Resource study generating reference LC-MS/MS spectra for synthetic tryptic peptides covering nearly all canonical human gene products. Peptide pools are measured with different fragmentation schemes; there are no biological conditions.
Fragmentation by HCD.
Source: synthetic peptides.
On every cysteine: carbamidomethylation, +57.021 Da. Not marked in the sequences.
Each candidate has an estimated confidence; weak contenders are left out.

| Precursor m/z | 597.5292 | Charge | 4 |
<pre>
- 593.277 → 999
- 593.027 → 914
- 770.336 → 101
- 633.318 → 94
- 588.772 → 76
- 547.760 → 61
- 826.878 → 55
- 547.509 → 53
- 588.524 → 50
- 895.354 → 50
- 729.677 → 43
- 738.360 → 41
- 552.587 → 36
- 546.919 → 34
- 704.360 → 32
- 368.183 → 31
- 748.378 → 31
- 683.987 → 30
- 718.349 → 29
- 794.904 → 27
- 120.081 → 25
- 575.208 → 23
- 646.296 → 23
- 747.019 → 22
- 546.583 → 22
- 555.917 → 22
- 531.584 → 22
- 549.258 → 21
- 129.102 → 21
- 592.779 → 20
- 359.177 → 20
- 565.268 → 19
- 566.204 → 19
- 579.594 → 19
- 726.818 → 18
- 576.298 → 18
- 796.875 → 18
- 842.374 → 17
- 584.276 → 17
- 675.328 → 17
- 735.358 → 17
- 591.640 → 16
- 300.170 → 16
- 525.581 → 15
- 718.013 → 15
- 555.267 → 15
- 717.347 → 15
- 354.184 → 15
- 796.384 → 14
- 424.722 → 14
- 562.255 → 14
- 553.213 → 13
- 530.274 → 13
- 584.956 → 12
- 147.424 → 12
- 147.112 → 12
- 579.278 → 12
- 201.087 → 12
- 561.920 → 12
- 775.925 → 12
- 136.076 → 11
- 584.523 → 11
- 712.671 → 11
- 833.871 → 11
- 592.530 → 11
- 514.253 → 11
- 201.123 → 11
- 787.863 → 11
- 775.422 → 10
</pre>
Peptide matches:
1. EAHLFHLSQRGSCCAGSSTGPK (prob. 0.90)
Chemical formula: C98H155N33O33S2
Calculated monoisotopic mass: 2386.0906 Da
Measured neutral mass: 2386.088 Da
Residues the ladder does not order: F5-H6, Q9-C14, S17-P21
Annotation: y1 147.112 | y6 576.298 | y7 633.318 | y8 704.360 | y14++ 726.818 | y15++ 770.336 | y16++ 826.878 | y18+++ 646.296 | y19+++ 683.987 | y20+++ 729.677 | y20++++ 547.509 | y21++++ 565.268 | b2 201.087 | b6 735.358 | b6++ 368.183 | b7++ 424.722 | b14++ 842.374 | b14+++ 561.920 | y1-H2O 129.102 | b6-H2O 717.347 | b6-H2O++ 359.177 | b14-NH3++ 833.871 | prec-H2O++++ 593.027 | prec-NH3++++ 593.277 | internal LS 201.123 | imm F 120.081 | y20++++ isotope 547.760 | b14+++ isotope 562.255